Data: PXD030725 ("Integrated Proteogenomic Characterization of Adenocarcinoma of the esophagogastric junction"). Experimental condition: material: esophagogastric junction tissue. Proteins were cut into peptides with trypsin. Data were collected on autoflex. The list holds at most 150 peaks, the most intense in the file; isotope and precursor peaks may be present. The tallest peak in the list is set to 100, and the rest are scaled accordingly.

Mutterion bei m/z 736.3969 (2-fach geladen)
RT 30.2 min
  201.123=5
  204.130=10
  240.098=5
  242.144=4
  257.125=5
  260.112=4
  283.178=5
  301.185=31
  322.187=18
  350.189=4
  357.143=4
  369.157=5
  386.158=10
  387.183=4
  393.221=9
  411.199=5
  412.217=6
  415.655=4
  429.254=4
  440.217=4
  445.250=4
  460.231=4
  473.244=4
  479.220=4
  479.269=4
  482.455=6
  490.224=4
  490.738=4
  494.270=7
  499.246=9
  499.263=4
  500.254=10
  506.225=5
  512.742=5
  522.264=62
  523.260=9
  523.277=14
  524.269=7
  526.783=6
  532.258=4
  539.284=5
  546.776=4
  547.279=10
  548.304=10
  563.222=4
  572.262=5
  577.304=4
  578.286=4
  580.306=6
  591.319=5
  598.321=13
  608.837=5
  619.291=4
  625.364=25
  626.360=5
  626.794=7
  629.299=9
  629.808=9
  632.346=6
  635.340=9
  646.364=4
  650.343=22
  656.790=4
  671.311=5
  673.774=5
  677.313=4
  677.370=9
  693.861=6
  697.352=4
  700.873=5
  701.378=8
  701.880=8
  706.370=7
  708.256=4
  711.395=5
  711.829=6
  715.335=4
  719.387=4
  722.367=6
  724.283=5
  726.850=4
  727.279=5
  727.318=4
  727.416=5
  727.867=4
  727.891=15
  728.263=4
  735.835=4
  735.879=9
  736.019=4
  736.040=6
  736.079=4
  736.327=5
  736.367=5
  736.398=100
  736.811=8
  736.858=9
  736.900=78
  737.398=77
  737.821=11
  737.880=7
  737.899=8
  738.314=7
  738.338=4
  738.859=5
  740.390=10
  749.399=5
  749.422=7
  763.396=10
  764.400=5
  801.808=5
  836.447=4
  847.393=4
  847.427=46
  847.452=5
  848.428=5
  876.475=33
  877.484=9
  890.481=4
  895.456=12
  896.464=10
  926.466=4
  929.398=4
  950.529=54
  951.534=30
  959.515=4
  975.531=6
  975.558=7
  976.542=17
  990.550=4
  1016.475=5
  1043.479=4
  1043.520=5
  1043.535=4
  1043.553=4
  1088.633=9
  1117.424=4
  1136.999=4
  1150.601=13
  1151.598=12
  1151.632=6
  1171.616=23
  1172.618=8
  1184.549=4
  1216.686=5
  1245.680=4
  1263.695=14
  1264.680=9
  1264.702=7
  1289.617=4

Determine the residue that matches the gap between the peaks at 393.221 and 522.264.
Peak-to-peak difference 129.043; matches glutamate (E), residue mass 129.043.

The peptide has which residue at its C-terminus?
K, lysine.

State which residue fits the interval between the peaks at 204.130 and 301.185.
Here the gap is 97.055, a match for proline (P) with its residue mass of 97.053.

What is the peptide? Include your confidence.
AHLAEPLDPVQPGK (almost certain)

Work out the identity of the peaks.
736.398 = precursor++, 736.900 = precursor++ M+1, 737.398 = precursor++ M+2, 522.264 = b5, 950.529 = y9, 847.427 = b8, 301.185 = y3, 951.534 = y9 M+1, 625.364 = y6, 1171.616 = b11, 650.343 = internal-PLDPVQ, 322.187 = b3, 727.891 = precursor-NH3++, 1263.695 = y12, 1150.601 = y11, 1151.598 = y11 M+1, 740.390 = y7, 204.130 = y2, 393.221 = b4, 701.880 = y13++ M+2, 701.378 = y13++ M+1, 737.899 = precursor++ M+3, 1172.618 = b11 M+1, 1264.702 = y12 M+1, 494.270 = a5, 722.367 = y7-H2O, 412.217 = y4-NH3, 632.346 = y12++, 848.428 = b8 M+1, 700.873 = y13++, 926.466 = b9-H2O, 1245.680 = y12-H2O, 836.447 = y8-NH3, 577.304 = b11-H2O++, 1043.553 = b10

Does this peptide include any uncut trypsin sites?
No site was missed.

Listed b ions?
b3, b4, b5, b8, b10 and b11.

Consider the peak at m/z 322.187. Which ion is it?
m/z 322.187 represents b3, namely the first 3 residues (AHL), charge 1+.